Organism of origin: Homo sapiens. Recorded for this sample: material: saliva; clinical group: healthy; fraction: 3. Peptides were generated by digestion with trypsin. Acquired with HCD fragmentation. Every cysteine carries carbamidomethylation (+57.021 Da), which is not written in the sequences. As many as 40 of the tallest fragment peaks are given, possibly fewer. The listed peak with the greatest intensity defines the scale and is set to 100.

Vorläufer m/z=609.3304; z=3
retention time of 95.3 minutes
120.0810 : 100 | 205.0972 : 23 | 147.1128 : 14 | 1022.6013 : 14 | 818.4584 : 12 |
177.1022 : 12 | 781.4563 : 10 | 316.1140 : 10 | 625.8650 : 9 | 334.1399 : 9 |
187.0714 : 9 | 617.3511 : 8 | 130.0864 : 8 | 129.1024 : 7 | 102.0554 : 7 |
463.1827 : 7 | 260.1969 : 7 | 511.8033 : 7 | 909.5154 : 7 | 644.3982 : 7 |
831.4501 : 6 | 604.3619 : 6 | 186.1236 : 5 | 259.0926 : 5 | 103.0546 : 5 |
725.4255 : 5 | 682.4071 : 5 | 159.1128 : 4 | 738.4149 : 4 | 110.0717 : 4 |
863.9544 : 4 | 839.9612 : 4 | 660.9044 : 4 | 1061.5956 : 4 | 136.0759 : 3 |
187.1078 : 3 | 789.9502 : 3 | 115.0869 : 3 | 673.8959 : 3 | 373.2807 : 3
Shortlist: {"FGEEIAR[Deamidated]LQHAAELIK": "75%", "FGEEIARLQ[Deamidated]HAAELIK": "25%"}
The fragments leave the site open.
Peak identities for the leading candidate:
120.0810 : 100 imm F | 205.0972 : 23 b2 | 147.1128 : 14 y1 | 1022.6013 : 14 y9 | 818.4584 : 12 ? |
177.1022 : 12 a2 | 781.4563 : 10 y7 | 316.1140 : 10 internal-GEE | 625.8650 : 9 y11^2 | 334.1399 : 9 b3 |
187.0714 : 9 internal-GE | 617.3511 : 8 y11-17^2 | 130.0864 : 8 y1-17 | 129.1024 : 7 y1-18 | 102.0554 : 7 imm E |
463.1827 : 7 b4 | 260.1969 : 7 y2 | 511.8033 : 7 y9^2 | 909.5154 : 7 y8 | 644.3982 : 7 y6 |
831.4501 : 6 ? | 604.3619 : 6 ? | 186.1236 : 5 ? | 259.0926 : 5 internal-EE | 103.0546 : 5 ? |
725.4255 : 5 ? | 682.4071 : 5 y12^2 | 159.1128 : 4 ? | 738.4149 : 4 y13-17^2 | 110.0717 : 4 imm H |
863.9544 : 4 ? | 839.9612 : 4 y15^2 | 660.9044 : 4 ? | 1061.5956 : 4 ? | 136.0759 : 3 ? |
187.1078 : 3 ? | 789.9502 : 3 ? | 115.0869 : 3 ? | 673.8959 : 3 y12-17^2 | 373.2807 : 3 y3